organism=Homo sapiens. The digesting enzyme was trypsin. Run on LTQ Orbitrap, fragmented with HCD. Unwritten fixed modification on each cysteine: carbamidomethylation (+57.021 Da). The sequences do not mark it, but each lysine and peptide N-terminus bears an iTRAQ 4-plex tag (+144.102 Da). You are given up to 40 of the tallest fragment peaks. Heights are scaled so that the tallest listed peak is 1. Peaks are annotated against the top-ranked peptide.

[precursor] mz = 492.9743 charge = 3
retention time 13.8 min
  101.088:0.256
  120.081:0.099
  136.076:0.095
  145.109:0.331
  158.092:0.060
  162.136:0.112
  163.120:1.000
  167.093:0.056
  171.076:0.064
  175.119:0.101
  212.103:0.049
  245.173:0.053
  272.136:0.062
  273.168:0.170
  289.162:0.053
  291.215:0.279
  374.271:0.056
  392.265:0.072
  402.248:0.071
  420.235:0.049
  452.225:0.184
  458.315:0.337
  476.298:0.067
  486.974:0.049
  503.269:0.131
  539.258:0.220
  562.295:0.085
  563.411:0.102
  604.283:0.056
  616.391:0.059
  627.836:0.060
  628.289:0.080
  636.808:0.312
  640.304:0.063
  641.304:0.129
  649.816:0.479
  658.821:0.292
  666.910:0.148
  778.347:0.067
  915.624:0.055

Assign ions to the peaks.
cleaved tag = 145.109 | y1 = 291.215 | y4 2+ = 374.271 | y6 2+ = 458.315 | precursor-H2O 3+ = 486.974 | b5 = 562.295 | y2 = 563.411 | y10 2+ = 616.391 | y6 = 915.624

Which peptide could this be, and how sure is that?
TSTGAPAAIKK 0.99

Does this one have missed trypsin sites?
1; cleavage was missed after K10.

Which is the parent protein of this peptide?
Macrophage-capping protein (CAPG, P40121), residues 128 to 138.